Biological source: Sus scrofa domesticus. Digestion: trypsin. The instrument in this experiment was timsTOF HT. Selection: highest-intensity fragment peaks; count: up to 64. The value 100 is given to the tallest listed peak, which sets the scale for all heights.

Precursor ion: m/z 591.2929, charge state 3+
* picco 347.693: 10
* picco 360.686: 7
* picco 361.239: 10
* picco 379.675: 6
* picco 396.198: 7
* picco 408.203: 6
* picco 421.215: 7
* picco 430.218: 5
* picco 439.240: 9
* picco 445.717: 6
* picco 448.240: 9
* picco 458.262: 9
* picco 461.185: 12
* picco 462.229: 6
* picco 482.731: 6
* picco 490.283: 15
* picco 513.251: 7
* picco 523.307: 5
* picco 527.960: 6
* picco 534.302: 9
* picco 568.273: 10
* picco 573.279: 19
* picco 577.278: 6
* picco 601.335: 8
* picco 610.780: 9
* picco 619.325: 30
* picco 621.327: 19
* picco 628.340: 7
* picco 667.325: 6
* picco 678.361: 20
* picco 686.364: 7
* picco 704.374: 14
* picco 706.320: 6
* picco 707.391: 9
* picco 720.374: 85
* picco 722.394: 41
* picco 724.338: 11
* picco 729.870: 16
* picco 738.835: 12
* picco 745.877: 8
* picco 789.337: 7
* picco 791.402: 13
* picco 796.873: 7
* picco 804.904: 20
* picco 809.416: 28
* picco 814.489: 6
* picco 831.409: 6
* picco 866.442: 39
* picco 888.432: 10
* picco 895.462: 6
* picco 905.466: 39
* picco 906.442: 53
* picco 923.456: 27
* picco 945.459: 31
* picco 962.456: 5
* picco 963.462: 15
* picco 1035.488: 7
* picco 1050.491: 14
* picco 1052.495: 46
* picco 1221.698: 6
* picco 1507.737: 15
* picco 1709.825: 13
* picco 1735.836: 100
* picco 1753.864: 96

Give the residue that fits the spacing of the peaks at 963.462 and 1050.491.
For a gap of 87.029, the match is serine (S), with residue mass 87.032.

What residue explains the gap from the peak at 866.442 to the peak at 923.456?
Measured gap 57.014 versus residue mass 57.021: a match to glycine (G).

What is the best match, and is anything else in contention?
YTRISTSGGETEETLK (secure, 99%)

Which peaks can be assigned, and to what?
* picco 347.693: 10 none
* picco 360.686: 7 y6²⁺
* picco 361.239: 10 y3
* picco 379.675: 6 none
* picco 396.198: 7 none
* picco 408.203: 6 none
* picco 421.215: 7 b3
* picco 430.218: 5 none
* picco 439.240: 9 none
* picco 445.717: 6 none
* picco 448.240: 9 none
* picco 458.262: 9 none
* picco 461.185: 12 int(TEET)
* picco 462.229: 6 b9²⁺
* picco 482.731: 6 none
* picco 490.283: 15 y4
* picco 513.251: 7 none
* picco 523.307: 5 none
* picco 527.960: 6 none
* picco 534.302: 9 b4
* picco 568.273: 10 b11-H2O²⁺
* picco 573.279: 19 none
* picco 577.278: 6 b11²⁺
* picco 601.335: 8 none
* picco 610.780: 9 y12-H2O²⁺
* picco 619.325: 30 y5
* picco 621.327: 19 b5
* picco 628.340: 7 none
* picco 667.325: 6 y13-H2O²⁺
* picco 678.361: 20 none
* picco 686.364: 7 none
* picco 704.374: 14 b6-H2O
* picco 706.320: 6 b13²⁺
* picco 707.391: 9 none
* picco 720.374: 85 y6
* picco 722.394: 41 b6
* picco 724.338: 11 none
* picco 729.870: 16 none
* picco 738.835: 12 none
* picco 745.877: 8 y14-NH3²⁺
* picco 789.337: 7 none
* picco 791.402: 13 b7-H2O
* picco 796.873: 7 none
* picco 804.904: 20 y15²⁺
* picco 809.416: 28 b7
* picco 814.489: 6 none
* picco 831.409: 6 y7-H2O
* picco 866.442: 39 b8
* picco 888.432: 10 y8-H2O
* picco 895.462: 6 a9
* picco 905.466: 39 none
* picco 906.442: 53 y8
* picco 923.456: 27 b9
* picco 945.459: 31 y9-H2O
* picco 962.456: 5 none
* picco 963.462: 15 y9
* picco 1035.488: 7 b10-NH3
* picco 1050.491: 14 y10
* picco 1052.495: 46 b10
* picco 1221.698: 6 none
* picco 1507.737: 15 y14
* picco 1709.825: 13 none
* picco 1735.836: 100 none
* picco 1753.864: 96 none